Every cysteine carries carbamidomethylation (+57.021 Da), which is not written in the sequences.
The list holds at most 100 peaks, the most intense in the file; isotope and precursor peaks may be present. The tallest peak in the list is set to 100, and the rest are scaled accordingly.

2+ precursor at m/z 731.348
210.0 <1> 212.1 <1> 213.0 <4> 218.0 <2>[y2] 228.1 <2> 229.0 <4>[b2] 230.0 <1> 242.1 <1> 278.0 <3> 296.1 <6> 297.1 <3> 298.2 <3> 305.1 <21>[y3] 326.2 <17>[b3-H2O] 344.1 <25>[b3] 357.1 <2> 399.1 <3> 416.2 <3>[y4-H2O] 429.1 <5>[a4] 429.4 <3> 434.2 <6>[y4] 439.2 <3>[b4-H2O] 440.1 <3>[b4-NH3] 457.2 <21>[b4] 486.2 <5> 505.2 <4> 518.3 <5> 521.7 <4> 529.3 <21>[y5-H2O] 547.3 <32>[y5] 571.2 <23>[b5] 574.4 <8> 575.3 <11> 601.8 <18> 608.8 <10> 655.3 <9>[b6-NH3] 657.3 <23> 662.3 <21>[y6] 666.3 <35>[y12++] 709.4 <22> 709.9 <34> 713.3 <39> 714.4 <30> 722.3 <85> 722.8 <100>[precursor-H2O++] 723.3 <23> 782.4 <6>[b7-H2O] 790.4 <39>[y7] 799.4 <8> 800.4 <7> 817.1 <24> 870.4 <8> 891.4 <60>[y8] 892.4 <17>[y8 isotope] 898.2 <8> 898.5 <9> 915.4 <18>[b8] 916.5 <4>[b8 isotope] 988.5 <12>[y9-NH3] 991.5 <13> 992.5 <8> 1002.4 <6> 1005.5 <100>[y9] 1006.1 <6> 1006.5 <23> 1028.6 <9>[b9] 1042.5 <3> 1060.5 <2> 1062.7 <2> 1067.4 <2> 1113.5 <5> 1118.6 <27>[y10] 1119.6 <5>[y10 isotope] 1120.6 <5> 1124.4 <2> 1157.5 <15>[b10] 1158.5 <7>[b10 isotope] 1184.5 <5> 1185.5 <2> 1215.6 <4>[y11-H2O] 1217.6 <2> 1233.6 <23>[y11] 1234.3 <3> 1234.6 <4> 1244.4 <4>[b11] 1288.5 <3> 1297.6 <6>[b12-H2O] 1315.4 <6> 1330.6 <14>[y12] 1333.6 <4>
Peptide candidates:
1. MPDLNTQDLESAK [0.99]
PTMs: none; Molecular formula: C60H100N16O24S; Monoisotopic mass: 1460.6817 Da; Matched intensity: 58%; Bond coverage: 11 of 12; Observed mass: 1460.681 Da; Order not fixed by the main ion series: A12-K13

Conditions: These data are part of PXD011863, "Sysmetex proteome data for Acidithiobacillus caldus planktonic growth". The sample is from Acidithiobacillus caldus. Recorded for this sample: material: planktonic cells. Digestion was done with trypsin. Spectrometer: LTQ Orbitrap Elite. Fragment masses are of low resolution, good to about 0.5 m/z.